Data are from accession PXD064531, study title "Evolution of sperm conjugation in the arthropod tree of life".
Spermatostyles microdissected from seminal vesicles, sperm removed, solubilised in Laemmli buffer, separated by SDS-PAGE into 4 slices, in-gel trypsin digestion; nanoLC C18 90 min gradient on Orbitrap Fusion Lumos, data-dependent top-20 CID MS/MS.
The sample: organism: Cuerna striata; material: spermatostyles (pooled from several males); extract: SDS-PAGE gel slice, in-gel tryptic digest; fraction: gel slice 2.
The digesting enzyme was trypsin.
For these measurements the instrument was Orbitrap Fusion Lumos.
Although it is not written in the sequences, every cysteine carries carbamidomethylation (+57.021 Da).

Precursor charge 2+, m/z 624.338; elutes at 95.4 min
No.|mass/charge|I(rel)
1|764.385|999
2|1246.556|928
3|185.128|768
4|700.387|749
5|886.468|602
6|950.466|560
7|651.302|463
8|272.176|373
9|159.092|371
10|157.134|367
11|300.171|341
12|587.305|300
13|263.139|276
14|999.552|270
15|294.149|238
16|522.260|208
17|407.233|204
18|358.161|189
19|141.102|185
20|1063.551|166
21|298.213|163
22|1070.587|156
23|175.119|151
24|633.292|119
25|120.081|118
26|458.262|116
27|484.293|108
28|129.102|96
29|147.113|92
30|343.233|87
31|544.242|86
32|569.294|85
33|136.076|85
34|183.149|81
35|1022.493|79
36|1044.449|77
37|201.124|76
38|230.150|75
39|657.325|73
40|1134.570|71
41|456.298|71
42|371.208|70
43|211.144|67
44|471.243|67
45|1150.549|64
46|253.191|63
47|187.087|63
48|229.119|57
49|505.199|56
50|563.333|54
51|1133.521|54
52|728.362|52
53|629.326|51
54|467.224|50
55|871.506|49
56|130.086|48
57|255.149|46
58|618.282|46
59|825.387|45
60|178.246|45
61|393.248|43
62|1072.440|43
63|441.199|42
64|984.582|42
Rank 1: LALWIEDLM[+15.9949]K (confidence 0.99)
Mods: oxidation on M9
Theoretical neutral mass: 1246.6631 Da
Cleavages seen: 8 of 9
Protein: Uncharacterized protein (g.23426, A0A1B6EKV8)
Protein positions: 115-124
Order not shown by the fragments: L1-A2
Fragment assignments: 129.102 y1-H2O; 130.086 y1-NH3; 147.113 y1; 157.134 a2; 159.092 Imm-W; 185.128 b2; 201.124 internal DL-CO; 229.119 internal DL; 230.150 y2-CH4SO; 272.176 internal LW-CO; 294.149 y2; 298.213 b3; 300.171 internal LW; 343.233 y3-CH4SO; 358.161 internal IED; 371.208 internal ALW; 407.233 y3; 456.298 a4; 458.262 y4-CH4SO; 467.224 y7-NH3(2+); 471.243 internal IEDL; 484.293 b4; 505.199 internal EDLM[+15.9949]; 522.260 y4; 544.242 internal WIED; 587.305 y5-CH4SO; 633.292 y5-H2O; 651.302 y5; 700.387 y6-CH4SO; 764.385 y6; 886.468 y7-CH4SO; 950.466 y7; 999.552 y8-CH4SO; 1063.551 y8; 1070.587 y9-CH4SO